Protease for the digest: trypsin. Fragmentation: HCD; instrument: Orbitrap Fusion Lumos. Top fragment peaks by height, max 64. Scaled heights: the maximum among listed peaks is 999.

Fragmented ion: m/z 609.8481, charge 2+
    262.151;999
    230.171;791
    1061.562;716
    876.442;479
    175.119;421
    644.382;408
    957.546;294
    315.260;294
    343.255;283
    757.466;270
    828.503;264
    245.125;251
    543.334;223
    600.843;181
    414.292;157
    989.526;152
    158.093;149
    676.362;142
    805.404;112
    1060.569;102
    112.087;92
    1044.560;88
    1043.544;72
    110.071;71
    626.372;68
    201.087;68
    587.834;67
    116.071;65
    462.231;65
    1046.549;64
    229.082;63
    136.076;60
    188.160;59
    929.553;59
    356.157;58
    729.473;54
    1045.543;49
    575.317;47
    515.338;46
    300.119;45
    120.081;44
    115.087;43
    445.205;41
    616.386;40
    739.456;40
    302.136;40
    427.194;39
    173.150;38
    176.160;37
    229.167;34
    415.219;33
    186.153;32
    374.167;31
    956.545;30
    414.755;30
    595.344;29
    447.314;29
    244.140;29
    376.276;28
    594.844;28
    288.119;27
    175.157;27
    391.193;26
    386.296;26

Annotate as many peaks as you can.
112.087 imm R-NH3, 158.093 y1-NH3, 175.119 y1, 201.087 int AQ[Deamidated], 230.171 tag ion, 244.140 y2-H2O, 245.125 y2-NH3, 262.151 y2, 288.119 int AES, 302.136 int AQ[Deamidated]T, 315.260 a1, 343.255 b1, 374.167 y3-NH3, 386.296 a2, 391.193 y3, 414.292 b2, 415.219 int AQ[Deamidated]TI, 445.205 y4-NH3, 462.231 y4, 515.338 a3, 543.334 b3, 575.317 y5, 600.843 parent-H2O²⁺, 616.386 a4, 626.372 b4-H2O, 644.382 b4, 676.362 y6, 729.473 a5, 739.456 b5-H2O, 757.466 b5, 805.404 y7, 828.503 b6, 876.442 y8, 929.553 a7, 957.546 b7

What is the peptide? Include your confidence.
[TMT6plex]-IAQ[Deamidated]TIAESR
Certainty: near certain
Not ruled out: none in contention